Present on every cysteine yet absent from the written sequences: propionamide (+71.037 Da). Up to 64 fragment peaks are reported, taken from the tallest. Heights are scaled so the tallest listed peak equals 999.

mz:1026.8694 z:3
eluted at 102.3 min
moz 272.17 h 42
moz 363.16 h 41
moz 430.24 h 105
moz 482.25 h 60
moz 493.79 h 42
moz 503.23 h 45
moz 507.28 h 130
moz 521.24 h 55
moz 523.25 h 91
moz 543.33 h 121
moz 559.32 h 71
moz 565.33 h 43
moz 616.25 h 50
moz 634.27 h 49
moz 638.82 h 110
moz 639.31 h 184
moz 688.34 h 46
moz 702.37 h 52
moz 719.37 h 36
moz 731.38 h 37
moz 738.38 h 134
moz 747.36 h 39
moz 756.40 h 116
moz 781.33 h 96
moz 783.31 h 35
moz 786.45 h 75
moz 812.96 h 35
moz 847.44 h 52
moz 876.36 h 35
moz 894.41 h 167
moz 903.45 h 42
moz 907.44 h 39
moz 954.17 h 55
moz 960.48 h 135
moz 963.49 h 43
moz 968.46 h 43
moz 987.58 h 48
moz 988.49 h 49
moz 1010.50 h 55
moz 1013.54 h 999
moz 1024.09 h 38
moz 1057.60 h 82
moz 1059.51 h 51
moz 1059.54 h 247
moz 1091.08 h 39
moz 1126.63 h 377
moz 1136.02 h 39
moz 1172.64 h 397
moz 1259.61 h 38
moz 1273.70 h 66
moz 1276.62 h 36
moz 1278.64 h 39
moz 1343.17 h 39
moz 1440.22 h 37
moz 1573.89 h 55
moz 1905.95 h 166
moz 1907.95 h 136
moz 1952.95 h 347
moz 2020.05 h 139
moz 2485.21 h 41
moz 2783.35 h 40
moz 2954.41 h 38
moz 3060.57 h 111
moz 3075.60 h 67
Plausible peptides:
* YQALGAELNVLPFCSQFIPMEIISAPR (90%)
Theoretical neutral mass: 3077.5718 Da
Error: +4.7 ppm
Explained intensity: 52%
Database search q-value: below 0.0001
Protein: Cytosolic 10-formyltetrahydrofolate dehydrogenase (ALDH1L1, O75891)
Protein positions: 73-99
Neutral mass: 3077.586 Da
Stretches of unproven order: Y1-A3, L4-N9, P12-Q16, P19-I22, S24-A25, P26-R27
Matched peaks:
y9+: 1013.54
b11+: 1172.64
y10+: 1126.63
b17+: 1952.95
b10+: 1059.54
y17+: 2020.05
b9+: 960.48
y9++: 507.28
y5+: 543.33
y4+: 430.24
int(PFCSQF): 781.33
y11+: 1273.70
int(PFCSQ): 634.27
y2+: 272.17
b3+: 363.16

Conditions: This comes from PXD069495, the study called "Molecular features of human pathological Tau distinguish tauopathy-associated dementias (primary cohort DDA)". Origin (species): Homo sapiens. Experimental condition: material: cerebral cortex; clinical group: Alzheimer disease; extract: sarkosyl-insoluble fraction. enzyme=trypsin. The instrument in this experiment was timsTOF Pro.